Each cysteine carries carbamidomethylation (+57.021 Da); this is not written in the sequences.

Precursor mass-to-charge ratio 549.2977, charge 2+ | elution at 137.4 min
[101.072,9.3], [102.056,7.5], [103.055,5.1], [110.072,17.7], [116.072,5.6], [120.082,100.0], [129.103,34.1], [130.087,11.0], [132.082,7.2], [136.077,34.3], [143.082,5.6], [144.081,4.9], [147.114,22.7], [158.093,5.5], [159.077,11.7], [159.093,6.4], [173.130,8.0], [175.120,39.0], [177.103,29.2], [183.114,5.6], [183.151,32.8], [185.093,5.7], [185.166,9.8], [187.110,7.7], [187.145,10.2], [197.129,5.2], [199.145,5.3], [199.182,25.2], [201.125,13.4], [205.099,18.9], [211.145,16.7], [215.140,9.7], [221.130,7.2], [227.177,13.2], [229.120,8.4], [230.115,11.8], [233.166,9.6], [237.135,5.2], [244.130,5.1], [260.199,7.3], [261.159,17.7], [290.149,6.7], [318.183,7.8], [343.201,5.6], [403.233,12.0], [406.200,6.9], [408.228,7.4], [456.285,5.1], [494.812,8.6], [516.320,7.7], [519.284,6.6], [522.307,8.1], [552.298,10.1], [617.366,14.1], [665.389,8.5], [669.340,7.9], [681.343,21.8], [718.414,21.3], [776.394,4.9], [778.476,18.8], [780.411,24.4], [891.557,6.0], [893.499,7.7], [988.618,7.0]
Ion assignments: 175.120 (y1) | 552.298 (y4) | 681.343 (y5) | 780.411 (y6) | 893.499 (y7) | 205.099 (b2) | 318.183 (b3) | 158.093 (y1-NH3) | 177.103 (a2) | 102.056 (E immonium) | 120.082 (F immonium)
Best candidate: GFLVEMFVR
Certainty: confident
Other contenders: -
Modified residues: none
Formula: C52H80N12O12S
Monoisotopic mass: 1096.5739 Da
Error: +6.3 ppm
Share of listed intensity explained: 32%
Backbone bonds with an ion: 5 of 8
Species: Candida albicans
Residues the ladder does not order: G1-F2, M6-V8

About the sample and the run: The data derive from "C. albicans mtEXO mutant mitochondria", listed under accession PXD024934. Sample species: Candida albicans. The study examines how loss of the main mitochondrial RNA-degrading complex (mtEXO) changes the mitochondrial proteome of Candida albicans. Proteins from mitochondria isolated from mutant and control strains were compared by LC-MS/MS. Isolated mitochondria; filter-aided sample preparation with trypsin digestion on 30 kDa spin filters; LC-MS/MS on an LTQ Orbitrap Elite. Recorded for this sample: material: isolated mitochondria; extract: FASP trypsin digest. Enzyme: trypsin. Data were collected with HCD fragmentation on LTQ Orbitrap Elite.